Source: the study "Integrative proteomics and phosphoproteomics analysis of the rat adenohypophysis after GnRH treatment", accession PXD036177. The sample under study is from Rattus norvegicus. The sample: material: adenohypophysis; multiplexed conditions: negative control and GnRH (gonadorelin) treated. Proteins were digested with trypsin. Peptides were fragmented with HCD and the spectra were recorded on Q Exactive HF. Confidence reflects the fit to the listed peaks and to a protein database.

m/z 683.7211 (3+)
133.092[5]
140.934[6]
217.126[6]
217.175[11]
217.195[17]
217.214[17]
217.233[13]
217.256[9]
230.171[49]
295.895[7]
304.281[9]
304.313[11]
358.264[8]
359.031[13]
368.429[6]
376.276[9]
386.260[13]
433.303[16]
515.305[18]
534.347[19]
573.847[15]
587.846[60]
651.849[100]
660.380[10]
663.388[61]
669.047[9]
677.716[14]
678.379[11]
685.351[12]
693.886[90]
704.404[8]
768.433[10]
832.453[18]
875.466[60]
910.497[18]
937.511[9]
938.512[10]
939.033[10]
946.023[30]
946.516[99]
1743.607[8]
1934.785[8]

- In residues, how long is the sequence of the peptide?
  Length: 13 residues.

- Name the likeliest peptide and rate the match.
  (+229.16)-GVEQSSK(+229.16)PDETGK(+229.16)
Estimated probability: 99%

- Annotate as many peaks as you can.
  intact tag (230.171); a2 (358.264); y1 (376.276); b2 (386.260); y2 (433.303); b3 (515.305); y3 (534.347); b7^2 (587.846); y8^2 (660.380); y4 (663.388); p-18^3 (677.716); b9^2 (693.886); y11^2 (832.453); y6 (875.466)